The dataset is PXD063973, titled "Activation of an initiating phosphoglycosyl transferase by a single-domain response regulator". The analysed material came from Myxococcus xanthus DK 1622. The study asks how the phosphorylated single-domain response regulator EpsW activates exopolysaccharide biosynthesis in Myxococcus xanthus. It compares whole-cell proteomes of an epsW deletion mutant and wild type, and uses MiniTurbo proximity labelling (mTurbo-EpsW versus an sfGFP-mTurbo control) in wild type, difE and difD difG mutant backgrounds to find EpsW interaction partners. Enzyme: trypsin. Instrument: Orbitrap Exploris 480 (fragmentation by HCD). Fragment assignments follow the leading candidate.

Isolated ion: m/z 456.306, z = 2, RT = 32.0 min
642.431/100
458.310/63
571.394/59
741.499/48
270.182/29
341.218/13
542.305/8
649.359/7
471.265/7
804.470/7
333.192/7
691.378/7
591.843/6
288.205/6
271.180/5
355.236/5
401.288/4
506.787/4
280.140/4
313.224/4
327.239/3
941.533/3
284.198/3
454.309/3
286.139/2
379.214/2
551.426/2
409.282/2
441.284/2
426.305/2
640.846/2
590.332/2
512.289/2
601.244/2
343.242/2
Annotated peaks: 270.182 = b3; 271.180 = y2-NH3; 284.198 = internal-LVA; 288.205 = y2; 313.224 = a4; 341.218 = b4; 355.236 = internal-ALGI; 401.288 = y3; 441.284 = y4-NH3; 454.309 = b5; 458.310 = y4; 571.394 = y5; 642.431 = y6; 741.499 = y7
Matches: {"GLVALGILR": "firm, 99%"}
Modified residues: none
Chemical formula: C42H78N12O10
Precursor neutral mass: 910.597 Da
Probably co-isolated: ADVAAHITGTVWK [z=3] - 286.139 = b3; 333.192 = y2; 590.332 = y5; 691.378 = y6; 804.470 = y7